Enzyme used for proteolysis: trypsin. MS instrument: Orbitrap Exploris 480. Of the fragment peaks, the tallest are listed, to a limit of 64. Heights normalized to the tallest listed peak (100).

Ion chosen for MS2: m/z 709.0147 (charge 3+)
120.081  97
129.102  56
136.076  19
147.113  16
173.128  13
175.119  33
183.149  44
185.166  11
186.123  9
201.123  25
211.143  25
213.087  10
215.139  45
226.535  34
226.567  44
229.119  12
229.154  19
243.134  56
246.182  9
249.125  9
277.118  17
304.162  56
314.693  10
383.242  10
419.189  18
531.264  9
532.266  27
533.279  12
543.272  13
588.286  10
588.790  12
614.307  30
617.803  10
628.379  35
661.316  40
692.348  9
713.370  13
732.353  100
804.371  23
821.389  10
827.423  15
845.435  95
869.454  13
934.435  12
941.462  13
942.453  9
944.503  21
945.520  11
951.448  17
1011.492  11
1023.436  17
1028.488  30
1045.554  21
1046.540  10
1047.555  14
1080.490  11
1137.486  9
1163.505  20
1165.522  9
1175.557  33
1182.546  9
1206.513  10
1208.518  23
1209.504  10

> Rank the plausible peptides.
GTKVSSDEFETVLAELDER (0.99)

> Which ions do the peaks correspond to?
y_6 732.35, imm F 120.08, y_7 845.44, EL internal 243.13, y_2 304.16, EL-CO internal 215.14, y_5 661.32, y_1 175.12, y_4 532.27, TV internal 201.12, b_8 804.37, y_8 944.50, y_9 1045.55, b_11-H2O 1163.51, y_3 419.19, b_9 951.45, EF internal 277.12, y_7-H2O 827.42, TV-CO internal 173.13, b_6-NH3 543.27, LD internal 229.12, b_10 1080.49, EF-CO internal 249.13